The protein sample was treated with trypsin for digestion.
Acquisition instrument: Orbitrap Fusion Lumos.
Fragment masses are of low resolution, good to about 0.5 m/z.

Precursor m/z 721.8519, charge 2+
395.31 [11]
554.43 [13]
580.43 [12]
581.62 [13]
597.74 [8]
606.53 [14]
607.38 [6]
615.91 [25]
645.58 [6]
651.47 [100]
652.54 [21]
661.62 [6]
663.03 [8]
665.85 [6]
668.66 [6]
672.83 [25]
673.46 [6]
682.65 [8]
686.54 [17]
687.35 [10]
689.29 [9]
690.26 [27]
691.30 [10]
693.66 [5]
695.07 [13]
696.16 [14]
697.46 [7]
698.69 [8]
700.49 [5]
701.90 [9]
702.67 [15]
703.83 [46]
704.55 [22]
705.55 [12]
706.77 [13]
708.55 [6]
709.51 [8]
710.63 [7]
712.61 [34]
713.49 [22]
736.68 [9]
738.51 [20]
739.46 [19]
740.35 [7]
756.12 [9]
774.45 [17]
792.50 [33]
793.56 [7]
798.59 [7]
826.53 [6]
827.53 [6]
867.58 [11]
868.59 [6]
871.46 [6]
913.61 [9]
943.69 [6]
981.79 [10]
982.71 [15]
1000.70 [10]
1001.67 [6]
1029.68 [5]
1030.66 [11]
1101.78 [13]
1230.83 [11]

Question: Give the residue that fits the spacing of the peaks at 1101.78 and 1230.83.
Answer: The peaks are 129.05 apart, matching glutamate (E) with residue mass 129.04.

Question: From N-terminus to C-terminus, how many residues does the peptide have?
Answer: The peptide has 13 residues.

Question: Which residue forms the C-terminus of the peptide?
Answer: Arginine [R].

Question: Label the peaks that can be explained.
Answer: 554.43 y5 | 615.91 y11^2 | 645.58 b6 | 651.47 y6 | 652.54 y6+i | 712.61 parent-H2O^2 | 774.45 b7-H2O | 792.50 b7 | 793.56 b7+i | 798.59 y7 | 871.46 b8-H2O | 913.61 y8 | 1000.70 y9 | 1001.67 y9+i | 1101.78 y10 | 1230.83 y11

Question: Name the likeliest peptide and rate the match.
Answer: IVETSDM(+15.99)PPPGQR
Est. probability: 0.99

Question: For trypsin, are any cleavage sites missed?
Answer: It has none.